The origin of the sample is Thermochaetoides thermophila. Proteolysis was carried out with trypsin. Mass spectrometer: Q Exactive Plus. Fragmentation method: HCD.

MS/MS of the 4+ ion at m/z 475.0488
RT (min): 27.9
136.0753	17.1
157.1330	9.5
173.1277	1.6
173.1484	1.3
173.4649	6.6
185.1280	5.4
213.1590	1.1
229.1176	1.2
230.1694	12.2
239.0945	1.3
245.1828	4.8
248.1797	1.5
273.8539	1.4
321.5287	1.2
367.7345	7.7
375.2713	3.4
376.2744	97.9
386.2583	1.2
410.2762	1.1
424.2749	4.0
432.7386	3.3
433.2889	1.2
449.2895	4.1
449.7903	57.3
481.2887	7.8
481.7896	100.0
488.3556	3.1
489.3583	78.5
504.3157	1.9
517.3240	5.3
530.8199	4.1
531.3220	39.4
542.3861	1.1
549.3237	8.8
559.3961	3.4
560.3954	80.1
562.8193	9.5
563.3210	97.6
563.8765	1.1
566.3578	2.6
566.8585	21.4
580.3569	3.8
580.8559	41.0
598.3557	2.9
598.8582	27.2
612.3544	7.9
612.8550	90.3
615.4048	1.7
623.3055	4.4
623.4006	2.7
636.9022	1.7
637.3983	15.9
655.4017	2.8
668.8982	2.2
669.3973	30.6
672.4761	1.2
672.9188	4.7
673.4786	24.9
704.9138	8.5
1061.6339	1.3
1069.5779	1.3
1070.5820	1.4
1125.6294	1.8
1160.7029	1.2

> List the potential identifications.
[TMT6plex]-M[Oxidation]K[TMT6plex]LDYVLALK[TMT6plex]
Certainty: near certain

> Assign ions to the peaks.
m/z 376.2744: y1 +K[TMT6plex]
m/z 489.3583: y2 +L
m/z 245.1828: y2++
m/z 560.3954: y3 +A
m/z 673.4786: y4 +L
m/z 367.7345: b2++ +[TMT6plex]-M[Oxidation]K[TMT6plex]
m/z 424.2749: b3++ +L
m/z 481.7896: b4++ +D
m/z 1125.6294: b5 +Y
m/z 563.3210: b5++
m/z 612.8550: b6++ +V
m/z 669.3973: b7++ +L
m/z 704.9138: b8++ +A
m/z 542.3861: y3-H2O
m/z 1061.6339: b5-CH4SO
m/z 1160.7029: b6-CH4SO
m/z 157.1330: int. LA-CO
m/z 185.1280: int. LA
m/z 213.1590: int. VL
m/z 229.1176: int. LD
m/z 136.0753: imm Y
m/z 230.1694: tag ion

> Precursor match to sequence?
The calculated m/z equals 475.0504; accordingly, the error equals -3.5 ppm.

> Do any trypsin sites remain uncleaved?
1: after K2.

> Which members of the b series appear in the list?
b2, b3, b4, b5, b6, b7 and b8.